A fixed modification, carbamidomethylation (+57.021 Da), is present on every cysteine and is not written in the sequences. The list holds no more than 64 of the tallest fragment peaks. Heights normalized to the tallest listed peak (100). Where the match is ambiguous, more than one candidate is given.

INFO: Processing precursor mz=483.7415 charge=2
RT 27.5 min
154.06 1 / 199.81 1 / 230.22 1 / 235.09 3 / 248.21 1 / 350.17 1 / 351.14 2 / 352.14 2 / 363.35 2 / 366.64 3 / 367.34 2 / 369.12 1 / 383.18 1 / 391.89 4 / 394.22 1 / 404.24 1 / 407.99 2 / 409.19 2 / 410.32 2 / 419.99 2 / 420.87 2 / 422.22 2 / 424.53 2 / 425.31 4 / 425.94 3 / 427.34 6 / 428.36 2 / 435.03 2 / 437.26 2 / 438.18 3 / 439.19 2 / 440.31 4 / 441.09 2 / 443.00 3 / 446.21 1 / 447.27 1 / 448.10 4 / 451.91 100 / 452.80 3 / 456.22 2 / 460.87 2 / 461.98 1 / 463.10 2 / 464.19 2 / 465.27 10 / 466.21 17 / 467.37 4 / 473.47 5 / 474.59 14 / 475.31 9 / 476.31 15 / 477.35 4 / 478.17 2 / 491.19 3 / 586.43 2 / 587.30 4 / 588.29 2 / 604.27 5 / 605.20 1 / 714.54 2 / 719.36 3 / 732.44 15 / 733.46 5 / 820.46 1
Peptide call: SM(ox)KQPMTK
Match confidence: 99%
Modifications: oxidation on M2
Molecular formula: C39H71N11O13S2
Theoretical neutral mass: 965.4674 Da
Precursor error: +1.1 ppm
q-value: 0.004
Fragment annotation: b_2 235.09, y_7^2+ 440.31, prec-H2O^2+ 474.59, y_4 476.31, y_4 13C 477.35, b_4 491.19, y_5-H2O 586.43, y_5-NH3 587.30, y_5 604.27, y_5 13C 605.20, b_6 719.36, y_6 732.44, y_6 13C 733.46

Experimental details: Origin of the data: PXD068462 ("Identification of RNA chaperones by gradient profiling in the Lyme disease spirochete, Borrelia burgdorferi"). Sample source (organism): Borreliella burgdorferi. Sample details: run type: fraction series; strain: B31-5A4; material: cell lysate; medium: BSK-II medium; extract: glycerol gradient 10-40% fraction; fraction: fraction 1. enzyme=trypsin. Instrument used: LTQ Orbitrap Velos. Fragmentation used: CID. MS2 resolution: low (0.5 m/z tolerance).